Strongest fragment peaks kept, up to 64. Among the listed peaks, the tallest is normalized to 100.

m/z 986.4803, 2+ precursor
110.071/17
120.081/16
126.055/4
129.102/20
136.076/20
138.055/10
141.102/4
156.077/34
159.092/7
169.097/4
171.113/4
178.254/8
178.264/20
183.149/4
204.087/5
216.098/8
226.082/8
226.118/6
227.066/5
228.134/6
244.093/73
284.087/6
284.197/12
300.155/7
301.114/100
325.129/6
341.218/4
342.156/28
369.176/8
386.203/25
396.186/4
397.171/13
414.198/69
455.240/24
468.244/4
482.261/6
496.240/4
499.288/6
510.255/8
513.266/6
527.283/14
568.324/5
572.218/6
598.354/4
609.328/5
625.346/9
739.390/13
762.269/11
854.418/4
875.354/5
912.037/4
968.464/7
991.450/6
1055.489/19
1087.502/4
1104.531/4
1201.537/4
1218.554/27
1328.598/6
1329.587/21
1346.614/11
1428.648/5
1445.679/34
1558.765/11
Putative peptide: NEGLIVQYSNDNGILWH (prob. 99%)
Modifications: none
Theoretical neutral mass: 1970.9486 Da
Share of listed intensity explained: 77%
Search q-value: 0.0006
Protein's organism: Homo sapiens
Precursor neutral mass: 1970.946 Da
Order not shown by the fragments: N1-E2
Annotated peaks:
imm. H: 110.071
imm. Y: 136.076
y(1): 156.077
imm. W: 159.092
internal GL: 171.113
a(2): 216.098
b(2)-18: 226.082
b(2)-17: 227.066
internal VQ: 228.134
b(2): 244.093
b(3)-17: 284.087
internal GLI: 284.197
internal EGL: 300.155
b(3): 301.114
internal IVQ: 341.218
y(2): 342.156
a(4): 386.203
b(4)-18: 396.186
b(4)-17: 397.171
b(4): 414.198
y(3): 455.240
a(5): 499.288
b(5)-17: 510.255
b(5): 527.283
y(4): 568.324
b(6)-17: 609.328
y(5): 625.346
y(6): 739.390
y(7): 854.418
y(8): 968.464
y(9): 1055.489
y(10)-17: 1201.537
y(10): 1218.554
y(11)-18: 1328.598
y(11): 1346.614
y(12)-17: 1428.648
y(12): 1445.679
y(13): 1558.765

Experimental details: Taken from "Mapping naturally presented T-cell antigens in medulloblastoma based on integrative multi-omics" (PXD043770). Origin (species): Homo sapiens. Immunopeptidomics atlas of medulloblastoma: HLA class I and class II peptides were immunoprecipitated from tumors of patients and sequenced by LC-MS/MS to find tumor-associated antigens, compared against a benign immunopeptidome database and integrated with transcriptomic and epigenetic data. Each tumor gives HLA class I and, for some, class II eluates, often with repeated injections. Sample conditions: material: brain tumor tissue; clinical group: medulloblastoma; extract: HLA class II immunoprecipitation (Tü39 and L243). No enzymatic digestion preceded the measurement of these peptides. Spectra were acquired by HCD fragmentation; the instrument was Orbitrap Fusion Lumos.